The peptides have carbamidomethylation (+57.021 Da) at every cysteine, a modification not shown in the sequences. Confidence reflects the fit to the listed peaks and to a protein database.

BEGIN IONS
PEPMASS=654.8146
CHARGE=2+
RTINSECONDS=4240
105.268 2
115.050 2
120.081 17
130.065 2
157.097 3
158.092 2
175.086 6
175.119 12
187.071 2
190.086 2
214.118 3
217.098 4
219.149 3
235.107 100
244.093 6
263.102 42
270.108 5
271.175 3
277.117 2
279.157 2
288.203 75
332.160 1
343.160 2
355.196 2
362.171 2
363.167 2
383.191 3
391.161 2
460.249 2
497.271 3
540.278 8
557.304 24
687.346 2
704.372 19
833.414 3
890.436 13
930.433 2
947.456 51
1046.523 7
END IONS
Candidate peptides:
1) DFVGGEFPGDLR, probability 0.99
Chemical formula: C59H85N15O19
Precursor error: +0.0 ppm
Bond coverage: 9 of 11
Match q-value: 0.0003
Source protein: Protein fucoxanthin chlorophyll a/c protein (Lhcf9, B7G955)
Organism: Phaeodactylum tricornutum
Neutral mass: 1307.615 Da
Peak identities:
y1: 175.119
y2: 288.203
y4: 460.249
y5: 557.304
y6: 704.372
y7: 833.414
y8: 890.436
y9: 947.456
y10: 1046.523
b2: 263.102
b3: 362.171
y1-NH3: 158.092
y2-NH3: 271.175
y5-NH3: 540.278
y6-NH3: 687.346
y9-NH3: 930.433
a2: 235.107
internal-GG: 115.050
internal-VG: 157.097
internal-GE: 187.071
internal-VGG: 214.118
internal-GGE: 244.093
internal-PGD: 270.108
internal-EF: 277.117
internal-VGGE: 343.160
internal-PGDL: 383.191
internal-GGEF: 391.161
immonium F: 120.081

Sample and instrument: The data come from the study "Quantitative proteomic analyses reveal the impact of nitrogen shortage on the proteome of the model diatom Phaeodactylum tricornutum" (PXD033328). The sample comes from Phaeodactylum tricornutum. Experimental condition: strain: Pt1 CCMP2561; material: cells; time: 7 days. Protease: trypsin. Fragmentation: HCD; instrument: Q Exactive HF.